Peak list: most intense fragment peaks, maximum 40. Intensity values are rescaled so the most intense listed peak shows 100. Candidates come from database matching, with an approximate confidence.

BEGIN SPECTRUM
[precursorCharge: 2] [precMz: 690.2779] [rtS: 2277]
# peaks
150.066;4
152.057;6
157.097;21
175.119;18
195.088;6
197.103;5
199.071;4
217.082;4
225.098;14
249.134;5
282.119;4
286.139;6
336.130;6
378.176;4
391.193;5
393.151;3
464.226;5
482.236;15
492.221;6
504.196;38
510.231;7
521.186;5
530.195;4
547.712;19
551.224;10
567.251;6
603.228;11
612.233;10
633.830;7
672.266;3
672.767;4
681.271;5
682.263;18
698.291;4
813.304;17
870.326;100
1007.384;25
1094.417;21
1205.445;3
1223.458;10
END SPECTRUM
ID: GVESHGMMC[Carbamidomethyl]SER (very strong, 99%)
Modified residues: carbamidomethylation on C9; Error: -1.1 ppm; Protein: Phenylalanine--tRNA ligase beta subunit (pheT, Q5LMS3); Protein positions: 112-123; Species: Ruegeria pomeroyi; Observed mass: 1378.541 Da
Assigned peaks:
* 157.10 = b2
* 175.12 = y1
* 195.09 = internal HG
* 197.10 = internal SH-CO
* 199.07 = internal ES-H2O
* 217.08 = internal ES
* 225.10 = internal SH
* 282.12 = internal SHG
* 286.14 = b3
* 391.19 = y3
* 482.24 = a5
* 492.22 = b5-H2O
* 504.20 = y8++
* 510.23 = b5
* 547.71 = y9++
* 551.22 = y4
* 567.25 = b6
* 603.23 = b11++
* 612.23 = y10++
* 681.27 = precursor-H2O++
* 682.26 = y5
* 698.29 = b7
* 813.30 = y6
* 870.33 = y7
* 1007.38 = y8
* 1094.42 = y9
* 1205.45 = b11
* 1223.46 = y10

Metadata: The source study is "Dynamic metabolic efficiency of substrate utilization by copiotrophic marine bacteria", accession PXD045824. The study's record names Alteromonas macleodii and Ruegeria pomeroyi DSS-3. Recorded for this sample: strain: DSS-3; material: cells; medium: glucose + acetate. Protein digestion was performed with trypsin. MS used: Orbitrap Fusion.